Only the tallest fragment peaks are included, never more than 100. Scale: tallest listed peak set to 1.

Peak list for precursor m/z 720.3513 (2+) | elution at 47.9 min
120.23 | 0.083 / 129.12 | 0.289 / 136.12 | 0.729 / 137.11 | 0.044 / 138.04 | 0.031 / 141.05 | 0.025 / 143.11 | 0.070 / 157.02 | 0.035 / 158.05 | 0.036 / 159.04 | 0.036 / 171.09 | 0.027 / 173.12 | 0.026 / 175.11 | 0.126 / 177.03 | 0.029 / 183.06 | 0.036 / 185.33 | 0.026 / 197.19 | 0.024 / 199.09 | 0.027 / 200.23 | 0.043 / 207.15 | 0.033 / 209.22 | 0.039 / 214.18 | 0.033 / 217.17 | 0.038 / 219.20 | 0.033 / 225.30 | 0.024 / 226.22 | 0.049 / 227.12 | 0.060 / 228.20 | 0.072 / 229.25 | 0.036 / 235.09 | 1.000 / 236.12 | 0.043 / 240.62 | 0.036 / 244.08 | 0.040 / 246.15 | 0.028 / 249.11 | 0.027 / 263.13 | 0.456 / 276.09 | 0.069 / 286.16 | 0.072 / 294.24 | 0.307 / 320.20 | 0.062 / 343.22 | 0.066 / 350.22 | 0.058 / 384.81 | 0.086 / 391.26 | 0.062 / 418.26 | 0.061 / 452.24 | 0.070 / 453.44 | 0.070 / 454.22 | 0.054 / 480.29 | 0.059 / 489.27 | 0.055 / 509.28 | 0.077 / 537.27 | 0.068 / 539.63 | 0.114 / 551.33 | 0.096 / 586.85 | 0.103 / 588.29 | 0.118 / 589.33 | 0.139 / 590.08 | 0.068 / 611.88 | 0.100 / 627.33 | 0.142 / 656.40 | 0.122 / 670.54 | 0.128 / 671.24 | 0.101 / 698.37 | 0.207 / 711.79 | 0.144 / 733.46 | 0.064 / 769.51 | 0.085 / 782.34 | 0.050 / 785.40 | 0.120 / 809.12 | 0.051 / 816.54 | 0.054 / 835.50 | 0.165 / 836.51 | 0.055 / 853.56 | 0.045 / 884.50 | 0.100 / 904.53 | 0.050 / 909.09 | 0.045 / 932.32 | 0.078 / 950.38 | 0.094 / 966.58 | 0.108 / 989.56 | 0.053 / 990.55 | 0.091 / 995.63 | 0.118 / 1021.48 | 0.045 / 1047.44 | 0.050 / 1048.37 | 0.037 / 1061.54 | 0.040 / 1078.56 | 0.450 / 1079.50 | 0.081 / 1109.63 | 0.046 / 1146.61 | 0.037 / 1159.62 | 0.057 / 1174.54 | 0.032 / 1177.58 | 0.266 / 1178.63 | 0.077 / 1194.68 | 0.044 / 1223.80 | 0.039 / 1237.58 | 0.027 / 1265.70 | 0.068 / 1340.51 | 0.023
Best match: VYVGADHAGFEFK (0.99)
Modifications: none | Precursor error: -0.0 ppm | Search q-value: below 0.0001 | Protein's organism: Mycolicibacterium smegmatis | Observed mass: 1438.688 Da
What each peak is: a2 = 235.09 | imm. Y = 136.12 | b2 = 263.13 | y10 = 1078.56 | y2 = 294.24 | y1-H2O = 129.12 | y11 = 1177.58 | y6 = 698.37 | y7 = 835.50 | y5 = 627.33 | y11^2 = 589.33 | a8 = 785.40 | y10^2 = 539.63 | y8 = 950.38 | imm. F = 120.23 | y10 iso1 = 1079.50 | y11 iso1 = 1178.63 | a4 = 391.26 | y7^2 = 418.26 | y11-H2O = 1159.62 | y7 iso1 = 836.51 | y9 = 1021.48 | y10-NH3 = 1061.54 | b11 = 1146.61

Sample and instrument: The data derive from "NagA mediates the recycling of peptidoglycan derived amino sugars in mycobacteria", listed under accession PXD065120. Taxonomy: Mycolicibacterium smegmatis. Sample details: material: whole cells; medium: Middlebrook 7H9; time: mid-exponential phase (OD600 0.8); genotype: nagA deletion mutant. The digesting enzyme was trypsin. Acquisition instrument: Orbitrap Fusion. Fragment m/z values are accurate only to about 0.5.